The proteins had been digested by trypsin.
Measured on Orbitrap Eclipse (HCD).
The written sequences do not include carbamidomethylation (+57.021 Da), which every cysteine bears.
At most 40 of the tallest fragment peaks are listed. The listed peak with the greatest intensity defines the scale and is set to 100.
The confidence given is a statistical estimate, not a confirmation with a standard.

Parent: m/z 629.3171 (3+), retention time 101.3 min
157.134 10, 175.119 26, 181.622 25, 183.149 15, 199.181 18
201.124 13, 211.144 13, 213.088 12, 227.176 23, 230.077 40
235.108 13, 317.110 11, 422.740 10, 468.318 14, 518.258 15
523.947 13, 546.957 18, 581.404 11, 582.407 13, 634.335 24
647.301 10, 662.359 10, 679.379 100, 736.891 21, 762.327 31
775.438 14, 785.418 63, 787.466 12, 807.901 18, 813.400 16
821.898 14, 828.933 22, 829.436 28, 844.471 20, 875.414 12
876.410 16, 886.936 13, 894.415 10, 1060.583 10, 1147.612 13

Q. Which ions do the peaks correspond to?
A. y1 = 175.119 | y6 = 787.466 | y8 = 1060.583 | y9 = 1147.612 | y11++ = 679.379 | y12++ = 736.891 | y13++ = 785.418 | y13+++ = 523.947 | y14++ = 828.933 | b2 = 230.077 | b3 = 317.110 | PL-CO internal = 183.149 | LS internal = 201.124 | PL internal = 211.144 | PD internal = 213.088 | y14++ isotope = 829.436

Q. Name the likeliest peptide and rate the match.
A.
* DNSPDPLSSWEELLKR (very strong)
Probable second peptide in the scan: ILAIGLINEALDEGDAQK (3+), giving b2 = 227.176 | b5 = 468.318 | y5 = 518.258 | b6 = 581.404 | y6 = 647.301 | y7 = 762.327 | y8 = 875.414